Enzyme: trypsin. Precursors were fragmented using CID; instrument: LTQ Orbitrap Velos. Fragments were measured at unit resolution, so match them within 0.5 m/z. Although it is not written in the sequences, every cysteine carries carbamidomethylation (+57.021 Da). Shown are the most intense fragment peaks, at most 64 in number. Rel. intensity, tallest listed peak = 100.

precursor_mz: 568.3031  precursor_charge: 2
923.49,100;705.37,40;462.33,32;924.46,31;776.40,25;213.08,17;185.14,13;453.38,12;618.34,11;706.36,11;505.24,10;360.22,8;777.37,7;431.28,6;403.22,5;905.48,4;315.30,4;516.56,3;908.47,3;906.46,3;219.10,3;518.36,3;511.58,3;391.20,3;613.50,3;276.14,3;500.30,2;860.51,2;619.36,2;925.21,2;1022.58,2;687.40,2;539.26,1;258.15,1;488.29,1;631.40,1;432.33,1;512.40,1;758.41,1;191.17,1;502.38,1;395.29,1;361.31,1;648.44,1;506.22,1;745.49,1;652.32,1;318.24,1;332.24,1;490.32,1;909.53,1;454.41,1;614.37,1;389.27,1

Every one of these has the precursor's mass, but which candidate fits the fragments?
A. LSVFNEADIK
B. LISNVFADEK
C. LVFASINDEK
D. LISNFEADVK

C - LVFASINDEK.

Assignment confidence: 0.99
Identified fragments:
185.14 → a2
213.08 → b2
276.14 → y2
360.22 → b3
361.31 → b3 iso1
391.20 → y3
403.22 → a4
431.28 → b4
432.33 → b4 iso1
453.38 → y8-H2O++
462.33 → y8++
500.30 → b5-H2O
505.24 → y4
506.22 → y4 iso1
518.36 → b5
613.50 → b6-H2O
614.37 → b6-H2O iso1
618.34 → y5
619.36 → y5 iso1
631.40 → b6
705.37 → y6
706.36 → y6 iso1
776.40 → y7
777.37 → y7 iso1
860.51 → b8
905.48 → y8-H2O
923.49 → y8
924.46 → y8 iso1